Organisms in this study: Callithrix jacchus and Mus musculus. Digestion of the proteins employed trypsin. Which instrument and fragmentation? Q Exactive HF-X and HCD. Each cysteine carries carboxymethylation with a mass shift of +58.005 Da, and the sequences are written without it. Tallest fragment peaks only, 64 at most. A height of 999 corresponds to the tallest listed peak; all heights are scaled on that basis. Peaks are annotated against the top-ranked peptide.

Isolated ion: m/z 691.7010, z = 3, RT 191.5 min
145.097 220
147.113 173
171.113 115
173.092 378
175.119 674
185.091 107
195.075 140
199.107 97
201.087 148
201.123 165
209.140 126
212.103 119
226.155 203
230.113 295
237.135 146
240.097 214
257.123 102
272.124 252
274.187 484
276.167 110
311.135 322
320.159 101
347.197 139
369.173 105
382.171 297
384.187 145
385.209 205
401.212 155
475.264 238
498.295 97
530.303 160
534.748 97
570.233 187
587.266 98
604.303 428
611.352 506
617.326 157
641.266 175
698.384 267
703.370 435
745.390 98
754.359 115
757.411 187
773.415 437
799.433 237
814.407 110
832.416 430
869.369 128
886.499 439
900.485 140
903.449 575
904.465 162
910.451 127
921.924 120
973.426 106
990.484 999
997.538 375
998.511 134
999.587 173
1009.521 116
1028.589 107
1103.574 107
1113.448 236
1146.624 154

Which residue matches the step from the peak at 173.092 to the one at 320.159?
The observed gap, 147.067, agrees with the residue mass of phenylalanine (F), 147.068.

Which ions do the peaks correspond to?
175.119 (y_1+ +R); 401.212 (y_3+ +PE); 611.352 (y_5+ +PL); 698.384 (y_6+ +S); 799.433 (y_7+ +T); 900.485 (y_8+ +T); 997.538 (y_9+ +P); 173.092 (b_2+ +TA); 320.159 (b_3+ +F); 384.187 (y_3-NH3+); 145.097 (a_2+)

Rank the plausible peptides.
TAFPSKLETTPTTSPLPER [99%]
Further peaks fit a co-eluting peptide: EAALILGVSPTANK [z=2] - 147.113 (y_1+); 201.087 (b_2+); 272.124 (b_3+); 385.209 (b_4+); 498.295 (b_5+); 617.326 (y_6+); 773.415 (y_8+); 886.499 (y_9+); 999.587 (y_10+)